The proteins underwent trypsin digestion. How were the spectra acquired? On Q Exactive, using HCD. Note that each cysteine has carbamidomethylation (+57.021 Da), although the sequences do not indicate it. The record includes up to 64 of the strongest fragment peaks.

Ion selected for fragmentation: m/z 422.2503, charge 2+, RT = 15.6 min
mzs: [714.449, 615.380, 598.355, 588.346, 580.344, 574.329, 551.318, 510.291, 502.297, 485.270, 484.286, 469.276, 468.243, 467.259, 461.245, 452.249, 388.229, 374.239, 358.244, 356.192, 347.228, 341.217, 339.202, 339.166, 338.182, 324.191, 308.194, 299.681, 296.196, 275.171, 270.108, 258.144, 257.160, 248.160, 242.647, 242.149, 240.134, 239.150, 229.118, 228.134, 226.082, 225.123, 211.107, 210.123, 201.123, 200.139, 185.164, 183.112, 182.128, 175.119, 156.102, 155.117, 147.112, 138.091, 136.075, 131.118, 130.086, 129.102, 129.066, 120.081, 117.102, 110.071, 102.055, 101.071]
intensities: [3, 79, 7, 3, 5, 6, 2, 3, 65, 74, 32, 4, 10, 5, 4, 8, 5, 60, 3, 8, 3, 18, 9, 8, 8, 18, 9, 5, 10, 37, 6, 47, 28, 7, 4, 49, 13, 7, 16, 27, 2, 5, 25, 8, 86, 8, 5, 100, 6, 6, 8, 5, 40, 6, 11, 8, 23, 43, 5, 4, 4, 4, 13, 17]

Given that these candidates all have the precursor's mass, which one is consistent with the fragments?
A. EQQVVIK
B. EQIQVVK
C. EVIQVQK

(C)

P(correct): 99%
Peak assignments: 101.071 is Imm-Q, 102.055 is a(1), 129.102 is y(1)-H2O, 130.086 is y(1)-NH3, 147.112 is y(1), 200.139 is internal QV-CO, 201.123 is a(2), 211.107 is b(2)-H2O, 228.134 is internal QV, 229.118 is b(2), 242.149 is internal IQ, 257.160 is y(2)-H2O, 258.144 is y(2)-NH3, 275.171 is y(2), 299.681 is y(5)-NH3++, 308.194 is y(5)++, 324.191 is b(3)-H2O, 341.217 is internal VIQ, 356.192 is internal QVQ, 374.239 is y(3), 452.249 is b(4)-H2O, 469.276 is internal IQVQ, 484.286 is y(4)-H2O, 485.270 is y(4)-NH3, 502.297 is y(4), 551.318 is b(5)-H2O, 598.355 is y(5)-NH3, 615.380 is y(5), 714.449 is y(6)